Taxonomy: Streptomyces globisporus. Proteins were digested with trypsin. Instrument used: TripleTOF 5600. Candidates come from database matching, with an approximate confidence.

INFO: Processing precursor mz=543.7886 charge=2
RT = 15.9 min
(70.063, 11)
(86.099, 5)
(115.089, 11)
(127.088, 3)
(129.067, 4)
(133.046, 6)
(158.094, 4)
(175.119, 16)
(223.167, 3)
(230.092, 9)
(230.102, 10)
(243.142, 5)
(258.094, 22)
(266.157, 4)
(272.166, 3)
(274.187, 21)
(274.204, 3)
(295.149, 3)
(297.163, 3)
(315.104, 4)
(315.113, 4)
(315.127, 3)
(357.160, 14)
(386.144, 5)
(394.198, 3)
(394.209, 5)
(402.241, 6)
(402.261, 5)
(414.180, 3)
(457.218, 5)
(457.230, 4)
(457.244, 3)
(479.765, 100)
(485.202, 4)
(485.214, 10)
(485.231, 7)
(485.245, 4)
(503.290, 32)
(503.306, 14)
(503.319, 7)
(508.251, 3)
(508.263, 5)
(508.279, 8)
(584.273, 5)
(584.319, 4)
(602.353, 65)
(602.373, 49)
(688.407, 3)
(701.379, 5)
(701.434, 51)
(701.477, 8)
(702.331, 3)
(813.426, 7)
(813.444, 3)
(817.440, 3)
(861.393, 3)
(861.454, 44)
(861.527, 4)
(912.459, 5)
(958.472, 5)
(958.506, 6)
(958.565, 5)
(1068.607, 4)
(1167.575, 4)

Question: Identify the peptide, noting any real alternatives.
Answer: AGPC[+57.0215]VVTQVR
Confidence: 99%

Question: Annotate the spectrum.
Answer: y1 = 175.119, y2 = 274.187, y3 = 402.241, y4 = 503.290, y5 = 602.353, y6 = 701.434, y7 = 861.454, y8 = 958.506, y8 2+ = 479.765, y9 2+ = 508.279, b2 = 129.067, b4 = 386.144, b5 = 485.214, b9 = 912.459, y1-NH3 = 158.094, a5 = 457.218, GPC[+57.0215] internal = 315.113, PC[+57.0215]V internal = 357.160, GPC[+57.0215]V internal = 414.180, imm(P) = 70.063

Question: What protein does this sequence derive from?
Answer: Large ribosomal subunit protein uL3 (rplC, A0A2U8NMQ9), residues 33 to 42.

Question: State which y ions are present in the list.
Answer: y1, y2, y3, y4, y5, y6, y7, y8 and y9.

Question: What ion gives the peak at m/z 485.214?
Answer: For m/z 485.214, the assignment is b5: the first 5 residues (AGPCV), charge 1+.